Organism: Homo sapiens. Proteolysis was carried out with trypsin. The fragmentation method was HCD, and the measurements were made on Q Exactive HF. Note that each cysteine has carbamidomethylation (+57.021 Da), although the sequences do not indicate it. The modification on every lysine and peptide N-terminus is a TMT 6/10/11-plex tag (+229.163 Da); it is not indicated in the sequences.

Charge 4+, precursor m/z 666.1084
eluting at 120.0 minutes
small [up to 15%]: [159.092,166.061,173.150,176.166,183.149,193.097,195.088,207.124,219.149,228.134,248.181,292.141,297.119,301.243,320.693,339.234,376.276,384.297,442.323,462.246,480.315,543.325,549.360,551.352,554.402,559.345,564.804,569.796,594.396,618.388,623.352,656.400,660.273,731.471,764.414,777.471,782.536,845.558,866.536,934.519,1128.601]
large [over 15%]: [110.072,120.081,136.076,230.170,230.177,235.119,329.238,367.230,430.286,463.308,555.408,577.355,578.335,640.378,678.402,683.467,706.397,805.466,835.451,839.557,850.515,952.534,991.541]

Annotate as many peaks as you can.
y1 +K 376.276 | y2 +S 463.308 | y3 +D 578.335 | y4 +W 764.414 | y5 +A 835.451 | y6 +V 934.519 | y7 +G 991.541 | y8 +H 1128.601 | y8^2 564.804 | b1 +V 329.238 | b2 +T 430.286 | b3 +F 577.355 | b4 +E 706.397 | b5 +V 805.466 | b6 +F 952.534 | b3-H2O 559.345 | a1 301.243 | a3 549.360 | a4 678.402 | a5 777.471 | int(HG) 195.088 | int(PH-CO) 207.124 | int(VQ) 228.134 | int(PH) 235.119 | int(PHG) 292.141 | int(PHGVA) 462.246 | immonium H 110.072 | immonium F 120.081 | immonium W 159.092 | whole tag 230.170

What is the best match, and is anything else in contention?
VTFEVFVQADAPHGVAWDSK
Confidence: 0.99
Could also be: nothing close

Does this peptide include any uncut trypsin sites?
No site was missed.

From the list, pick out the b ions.
b1, b2, b3, b4, b5 and b6.